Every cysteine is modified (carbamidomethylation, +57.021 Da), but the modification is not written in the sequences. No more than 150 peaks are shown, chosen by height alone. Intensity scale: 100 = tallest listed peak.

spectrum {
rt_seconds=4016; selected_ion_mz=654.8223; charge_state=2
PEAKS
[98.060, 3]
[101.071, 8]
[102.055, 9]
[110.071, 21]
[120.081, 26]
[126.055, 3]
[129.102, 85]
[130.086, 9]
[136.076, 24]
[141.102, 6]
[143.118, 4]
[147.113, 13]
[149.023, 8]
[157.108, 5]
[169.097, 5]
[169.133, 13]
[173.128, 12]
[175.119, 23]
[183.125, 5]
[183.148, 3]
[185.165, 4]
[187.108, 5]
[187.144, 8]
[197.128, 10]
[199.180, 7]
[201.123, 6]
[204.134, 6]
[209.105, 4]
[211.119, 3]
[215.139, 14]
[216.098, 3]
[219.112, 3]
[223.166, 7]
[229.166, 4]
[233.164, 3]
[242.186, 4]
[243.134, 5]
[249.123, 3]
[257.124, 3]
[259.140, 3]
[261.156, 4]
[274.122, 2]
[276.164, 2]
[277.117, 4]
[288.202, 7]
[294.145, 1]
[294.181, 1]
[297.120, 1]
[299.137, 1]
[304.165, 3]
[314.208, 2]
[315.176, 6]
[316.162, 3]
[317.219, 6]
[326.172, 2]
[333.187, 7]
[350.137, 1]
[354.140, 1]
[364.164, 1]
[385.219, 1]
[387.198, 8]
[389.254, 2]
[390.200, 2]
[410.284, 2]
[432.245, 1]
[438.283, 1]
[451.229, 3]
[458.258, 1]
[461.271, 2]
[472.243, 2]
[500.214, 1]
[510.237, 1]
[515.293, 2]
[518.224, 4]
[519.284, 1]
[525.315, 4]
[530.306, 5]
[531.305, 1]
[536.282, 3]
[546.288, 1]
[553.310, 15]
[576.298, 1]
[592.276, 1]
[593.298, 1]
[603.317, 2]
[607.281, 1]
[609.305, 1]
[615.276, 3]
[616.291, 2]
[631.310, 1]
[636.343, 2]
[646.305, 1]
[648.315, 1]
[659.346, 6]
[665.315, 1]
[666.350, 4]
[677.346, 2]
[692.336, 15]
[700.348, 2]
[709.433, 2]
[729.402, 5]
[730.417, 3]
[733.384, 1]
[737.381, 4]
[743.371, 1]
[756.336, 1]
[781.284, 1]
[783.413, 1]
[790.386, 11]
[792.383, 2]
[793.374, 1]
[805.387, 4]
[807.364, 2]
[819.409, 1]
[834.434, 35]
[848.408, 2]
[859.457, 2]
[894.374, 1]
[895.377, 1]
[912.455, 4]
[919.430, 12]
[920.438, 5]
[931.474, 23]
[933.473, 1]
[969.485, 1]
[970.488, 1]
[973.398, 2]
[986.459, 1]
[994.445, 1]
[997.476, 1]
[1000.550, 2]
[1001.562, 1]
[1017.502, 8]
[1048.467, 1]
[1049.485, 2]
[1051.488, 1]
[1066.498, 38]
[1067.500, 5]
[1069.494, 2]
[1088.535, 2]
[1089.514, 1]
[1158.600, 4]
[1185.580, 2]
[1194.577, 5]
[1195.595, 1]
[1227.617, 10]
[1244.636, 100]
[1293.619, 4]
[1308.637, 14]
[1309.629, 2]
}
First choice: RAPIDM(ox)FEGTR (good)
Modifications: oxidation on M6; Chemical formula: C55H89N17O18S; Matched intensity: 19%; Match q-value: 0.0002; Observed mass: 1307.630 Da; Residues whose order the peaks leave open: R1-I4, F7-E8
What each peak is: 102.055 -> immonium E, 120.081 -> immonium F, 157.108 -> y1-H2O, 175.119 -> y1, 211.119 -> b2-NH3, 259.140 -> y2-NH3, 276.164 -> y2, 315.176 -> y3-H2O, 316.162 -> y3-NH3, 333.187 -> y3, 410.284 -> a4, 438.283 -> b4, 525.315 -> a5, 536.282 -> b5-NH3, 553.310 -> b5, 592.276 -> y5-NH3, 609.305 -> y5, 636.343 -> b6-CH4SO, 646.305 -> p-NH3++, 692.336 -> y6-CH4SO, 700.348 -> b6, 756.336 -> y6, 783.413 -> b7-CH4SO, 807.364 -> y7-CH4SO, 912.455 -> b8-CH4SO, 969.485 -> b9-CH4SO, 970.488 -> b9-CH4SO M+1, 1017.502 -> y9-CH4SO, 1088.535 -> y10-CH4SO, 1308.637 -> p
Another precursor seems to contribute: IKFEMEQNLR, 2+, precursor 654.35. Ions: 242.186 -> b2, 288.202 -> y2, 389.254 -> b3, 530.306 -> y4, 659.346 -> y5, 790.386 -> y6, 919.430 -> y7, 1066.498 -> y8

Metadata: In terms of species, the sample is from Schistosoma mansoni. Sample details: material: male posterior third (back end); time: adult, 45 days after mouse infection; sex: male. Digestion of the proteins employed trypsin.